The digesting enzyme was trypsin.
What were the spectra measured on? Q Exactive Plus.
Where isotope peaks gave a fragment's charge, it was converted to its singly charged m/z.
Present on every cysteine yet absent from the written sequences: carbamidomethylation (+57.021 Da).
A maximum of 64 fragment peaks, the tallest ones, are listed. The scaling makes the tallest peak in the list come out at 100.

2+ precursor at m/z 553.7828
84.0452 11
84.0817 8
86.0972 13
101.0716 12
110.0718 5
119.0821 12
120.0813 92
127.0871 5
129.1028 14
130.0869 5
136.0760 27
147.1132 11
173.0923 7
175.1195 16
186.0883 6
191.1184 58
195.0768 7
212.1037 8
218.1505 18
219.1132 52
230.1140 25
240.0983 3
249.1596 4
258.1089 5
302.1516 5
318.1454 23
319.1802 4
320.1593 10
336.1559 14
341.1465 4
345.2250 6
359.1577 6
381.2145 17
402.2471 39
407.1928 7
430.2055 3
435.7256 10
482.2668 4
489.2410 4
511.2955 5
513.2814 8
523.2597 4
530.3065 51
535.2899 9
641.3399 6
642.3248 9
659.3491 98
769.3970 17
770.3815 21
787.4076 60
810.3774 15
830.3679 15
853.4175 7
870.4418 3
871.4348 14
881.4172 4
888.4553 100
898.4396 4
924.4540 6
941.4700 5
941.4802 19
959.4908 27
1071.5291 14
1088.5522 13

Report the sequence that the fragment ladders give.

The neutral mass is 1105.551 Da for the 2+ precursor at m/z 553.7828.

y ladder as read from the C-terminus, with water plus a proton (19.018) as the base:
y1 175.1195: +156.1017 = R
y3 345.2250: +170.1055 = a gap consistent with A + V, or G + L/I
y4 402.2471: +57.0221 = G
y5 530.3065: +128.0594 = Q
y6 659.3491: +129.0426 = E
y7 787.4076: +128.0585 = Q
y8 888.4553: +101.0477 = T
y9 959.4908: +71.0355 = A
Last y -> MH+ (whole peptide): 147.07 = F

Here is the b series, read from the N-terminus and starting from a proton (1.007):
b2 219.1132: +218.1059 = a gap consistent with A + F
b3 320.1593: +101.0461 = T

Reading, N- to C-terminus: FATQEQG<gap 170.1055>R (unresolved stretches are given as masses).

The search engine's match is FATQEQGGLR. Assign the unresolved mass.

GL accounts for the 170.1055 gap (calc. 170.106).
Whole peptide: calculated 1105.552 Da, measured 1105.551.

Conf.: firm, 99%
Peak annotations:
ion	m/z
y1	175.1195
y3	345.2250
y4	402.2471
y5	530.3065
y6	659.3491
y7	787.4076
y8	888.4553
y9	959.4908
b2	219.1132
b3	320.1593
y5-NH3	513.2814
y6-H2O	641.3399
y6-NH3	642.3248
y7-H2O	769.3970
y7-NH3	770.3815
y8-H2O	870.4418
y8-NH3	871.4348
y8-H2O++	435.7256
y9-H2O	941.4802
b3-H2O	302.1516
b4-H2O	430.2055
a2	191.1184
int. AT	173.0923
int. QG	186.0883
int. TQ-H2O	212.1037
int. TQ	230.1140
int. QE-H2O	240.0983
int. QE	258.1089
int. TQE-H2O	341.1465
int. TQE	359.1577
immonium E-H2O	84.0452
immonium L/I	86.0972
immonium Q	101.0716
immonium F	120.0813